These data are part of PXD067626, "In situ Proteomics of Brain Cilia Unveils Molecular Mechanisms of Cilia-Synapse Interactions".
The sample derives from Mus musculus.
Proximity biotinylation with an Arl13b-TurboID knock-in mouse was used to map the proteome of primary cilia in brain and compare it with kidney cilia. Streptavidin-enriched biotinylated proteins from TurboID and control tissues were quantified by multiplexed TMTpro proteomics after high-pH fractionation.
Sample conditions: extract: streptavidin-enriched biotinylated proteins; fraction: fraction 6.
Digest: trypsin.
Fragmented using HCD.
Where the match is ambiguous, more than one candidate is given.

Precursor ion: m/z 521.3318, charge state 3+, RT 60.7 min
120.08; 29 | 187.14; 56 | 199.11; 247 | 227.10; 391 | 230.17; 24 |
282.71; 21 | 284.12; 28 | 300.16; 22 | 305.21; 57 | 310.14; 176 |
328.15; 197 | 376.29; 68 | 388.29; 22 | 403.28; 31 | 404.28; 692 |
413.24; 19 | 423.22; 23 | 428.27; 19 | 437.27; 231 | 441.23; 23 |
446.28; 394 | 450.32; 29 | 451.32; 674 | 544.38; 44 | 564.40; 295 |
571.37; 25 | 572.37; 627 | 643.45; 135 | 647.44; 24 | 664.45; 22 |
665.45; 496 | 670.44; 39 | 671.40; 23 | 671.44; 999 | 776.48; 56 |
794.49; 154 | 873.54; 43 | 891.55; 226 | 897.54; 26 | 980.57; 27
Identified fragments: 451.32 y1 +K(tmtpro), 564.40 y2 +L, 282.71 y2^2, 665.45 y3 +T, 794.49 y4 +E, 891.55 y5 +P, 446.28 y5^2, 404.28 b1 +(tmtpro)-V, 572.37 b3 +PA, 671.44 b4 +V, 897.54 b6 +PE, 647.44 y3-H2O, 776.48 y4-H2O, 873.54 y5-H2O, 437.27 y5-H2O^2, 980.57 b7-H2O, 376.29 a1, 544.38 a3, 643.45 a4, 199.11 int. PE-CO, 227.10 int. PE, 310.14 int. PET-H2O, 328.15 int. PET, 441.23 int. PETL, 305.21 cleaved tag
Proposed sequence: (tmtpro)-VPAVPETLK(tmtpro)
Posterior probability: 99%
Mods: a TMTpro tag on the N-terminus and a TMTpro tag on K9
Theoretical neutral mass: 1560.9736 Da
Matched intensity: 94%
Bond coverage: 7 of 8
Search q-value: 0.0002
From protein: Large ribosomal subunit protein uL30 (Rpl7, P14148)
Location: 33-41
Protein's organism: Mus musculus
Order not shown by the fragments: P2-A3